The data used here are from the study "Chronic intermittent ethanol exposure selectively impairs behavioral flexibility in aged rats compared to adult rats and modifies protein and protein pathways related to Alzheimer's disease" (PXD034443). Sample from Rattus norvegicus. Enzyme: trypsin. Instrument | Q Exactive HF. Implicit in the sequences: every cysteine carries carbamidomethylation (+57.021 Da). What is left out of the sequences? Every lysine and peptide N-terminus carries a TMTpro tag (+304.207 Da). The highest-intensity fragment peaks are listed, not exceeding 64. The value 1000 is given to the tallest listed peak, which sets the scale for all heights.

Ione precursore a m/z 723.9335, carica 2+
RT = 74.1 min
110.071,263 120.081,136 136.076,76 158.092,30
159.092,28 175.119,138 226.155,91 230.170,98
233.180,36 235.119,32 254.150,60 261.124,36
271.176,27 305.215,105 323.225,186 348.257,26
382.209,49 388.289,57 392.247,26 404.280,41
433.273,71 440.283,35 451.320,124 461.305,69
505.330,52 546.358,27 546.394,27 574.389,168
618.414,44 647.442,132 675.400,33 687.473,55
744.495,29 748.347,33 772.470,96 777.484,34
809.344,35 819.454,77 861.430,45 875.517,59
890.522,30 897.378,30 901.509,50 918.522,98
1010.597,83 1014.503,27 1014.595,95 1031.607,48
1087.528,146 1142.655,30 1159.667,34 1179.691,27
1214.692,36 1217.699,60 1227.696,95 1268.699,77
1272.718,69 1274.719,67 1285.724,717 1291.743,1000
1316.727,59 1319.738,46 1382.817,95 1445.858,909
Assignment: QLESGVLQIR, probable, 90%
Mods: only the fixed ones
Formula: C57[13C]7H112N16[15N]2O19
Theoretical neutral mass: 1445.8527 Da
Error: -0.2 ppm
Explained intensity: 14%
Bond coverage: 8 of 9
Organism: Rattus norvegicus
Measured neutral mass: 1445.852 Da
Stretches of unproven order: S4-G5
Fragment annotation: y_1-NH3 (158.092), y_1 (175.119), y_2-NH3 (271.176), cleaved tag (305.215), b_1 (433.273), b_2 (546.358), b_3 (675.400), y_7 (772.470), b_5 (819.454), a_6 (890.522), y_8 (901.509), b_6 (918.522), y_9 (1014.595), b_7 (1031.607), b_8 (1159.667)